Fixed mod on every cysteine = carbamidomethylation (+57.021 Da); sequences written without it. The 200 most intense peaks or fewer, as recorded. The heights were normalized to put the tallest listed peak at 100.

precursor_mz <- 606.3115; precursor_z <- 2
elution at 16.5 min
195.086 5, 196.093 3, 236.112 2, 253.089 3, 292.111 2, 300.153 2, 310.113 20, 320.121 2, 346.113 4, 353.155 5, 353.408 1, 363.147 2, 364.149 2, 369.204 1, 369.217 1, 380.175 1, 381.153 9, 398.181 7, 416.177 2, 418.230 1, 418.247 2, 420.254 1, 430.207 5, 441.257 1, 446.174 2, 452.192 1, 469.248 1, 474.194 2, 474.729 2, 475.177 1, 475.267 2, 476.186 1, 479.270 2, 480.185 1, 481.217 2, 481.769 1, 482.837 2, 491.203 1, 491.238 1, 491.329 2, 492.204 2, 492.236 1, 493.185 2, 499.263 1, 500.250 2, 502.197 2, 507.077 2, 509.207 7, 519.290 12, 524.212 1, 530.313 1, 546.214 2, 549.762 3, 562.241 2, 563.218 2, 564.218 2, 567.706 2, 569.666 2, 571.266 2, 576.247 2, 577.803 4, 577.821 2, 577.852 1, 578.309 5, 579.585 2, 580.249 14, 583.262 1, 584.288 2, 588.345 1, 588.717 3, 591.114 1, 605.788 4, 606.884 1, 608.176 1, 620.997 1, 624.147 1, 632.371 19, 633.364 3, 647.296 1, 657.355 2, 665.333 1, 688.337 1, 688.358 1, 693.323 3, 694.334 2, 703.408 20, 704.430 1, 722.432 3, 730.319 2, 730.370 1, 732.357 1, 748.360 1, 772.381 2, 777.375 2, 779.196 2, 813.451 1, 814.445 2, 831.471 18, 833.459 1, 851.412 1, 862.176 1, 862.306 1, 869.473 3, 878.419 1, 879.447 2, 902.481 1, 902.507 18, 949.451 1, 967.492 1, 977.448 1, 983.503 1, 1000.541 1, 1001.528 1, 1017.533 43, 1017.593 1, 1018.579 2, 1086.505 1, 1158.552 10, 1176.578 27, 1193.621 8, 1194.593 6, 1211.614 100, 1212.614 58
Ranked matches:
  GHDAQALTTAAR (99%)
Molecular formula: C49H82N18O18; Monoisotopic mass: 1210.6054 Da; Error: +2.5 ppm; From protein: Ribonuclease, CafA family (CCNA_02426, A0A0H3C9R2); Position in protein: 228-239; Observed mass: 1210.608 Da; Stretches of unproven order: T9-R12
Identified fragments: 418.247 y(4), 519.290 y(5), 632.371 y(6), 703.408 y(7), 831.471 y(8), 902.507 y(9), 1017.533 y(10), 577.803 y(11)²⁺, 195.086 b(2), 310.113 b(3), 381.153 b(4), 509.207 b(5), 580.249 b(6), 693.323 b(7), 813.451 y(8)-H2O, 814.445 y(8)-NH3, 363.147 b(4)-H2O, 491.203 b(5)-H2O, 562.241 b(6)-H2O, 563.218 b(6)-NH3, 949.451 b(10)-NH3, 474.729 b(10)-H2O²⁺, 353.155 a(4), 481.217 a(5), 665.333 a(7), 1211.614 precursor, 452.192 int HDAQ, 578.309 y(11)²⁺+i, 1212.614 precursor+i

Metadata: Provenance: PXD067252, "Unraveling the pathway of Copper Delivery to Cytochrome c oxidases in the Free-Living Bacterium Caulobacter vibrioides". Source organism: Caulobacter vibrioides NA1000. Experimental condition: strain: NA1000; material: whole cells. Cleaved with trypsin. Acquired on timsTOF Pro.